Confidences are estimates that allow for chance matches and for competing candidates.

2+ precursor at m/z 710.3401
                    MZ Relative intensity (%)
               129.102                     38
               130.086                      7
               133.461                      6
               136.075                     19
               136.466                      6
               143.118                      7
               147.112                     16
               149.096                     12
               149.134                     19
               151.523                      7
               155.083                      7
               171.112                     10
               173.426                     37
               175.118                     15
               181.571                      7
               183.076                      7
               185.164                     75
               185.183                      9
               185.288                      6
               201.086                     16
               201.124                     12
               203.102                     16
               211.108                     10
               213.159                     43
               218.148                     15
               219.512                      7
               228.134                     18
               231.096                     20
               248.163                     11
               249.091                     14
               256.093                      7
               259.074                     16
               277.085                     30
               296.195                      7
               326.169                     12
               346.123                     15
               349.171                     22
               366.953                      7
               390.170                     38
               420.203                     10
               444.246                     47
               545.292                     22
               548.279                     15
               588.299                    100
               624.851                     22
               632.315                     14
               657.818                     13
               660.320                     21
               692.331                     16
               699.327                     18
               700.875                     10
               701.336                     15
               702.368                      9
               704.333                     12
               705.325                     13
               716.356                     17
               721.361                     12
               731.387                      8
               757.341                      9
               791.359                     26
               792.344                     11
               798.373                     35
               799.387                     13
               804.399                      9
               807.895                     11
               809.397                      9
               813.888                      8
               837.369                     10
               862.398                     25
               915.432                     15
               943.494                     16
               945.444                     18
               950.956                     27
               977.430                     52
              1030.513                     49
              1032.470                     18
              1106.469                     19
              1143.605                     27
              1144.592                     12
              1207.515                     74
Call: IVTEDAMDTPEAK (0.99)
Formula: C59H98N14O24S
Precursor error: +4.0 ppm
Cleavages seen: 10 of 12
Taxon: Enterocloster hominis
Order not fixed by the main ion series: I1-V2, P10-E11
Peak identities: {"147.112": "y1", "218.148": "y2", "444.246": "y4", "545.292": "y5", "660.320": "y6", "791.359": "y7", "862.398": "y8", "977.430": "y9", "1106.469": "y10", "1207.515": "y11", "213.159": "b2", "129.102": "y1-H2O", "130.086": "y1-NH3", "201.124": "y2-NH3", "296.195": "b3-H2O", "185.164": "a2", "701.336": "prec-H2O²⁺", "346.123": "int(TED)"}

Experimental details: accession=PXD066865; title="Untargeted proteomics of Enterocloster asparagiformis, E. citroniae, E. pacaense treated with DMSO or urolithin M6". Sample conditions: material: cell lysate; treatment: vehicle (DMSO); time: 4 h. Proteolytic enzyme: trypsin. Note that the instrument was Orbitrap Fusion.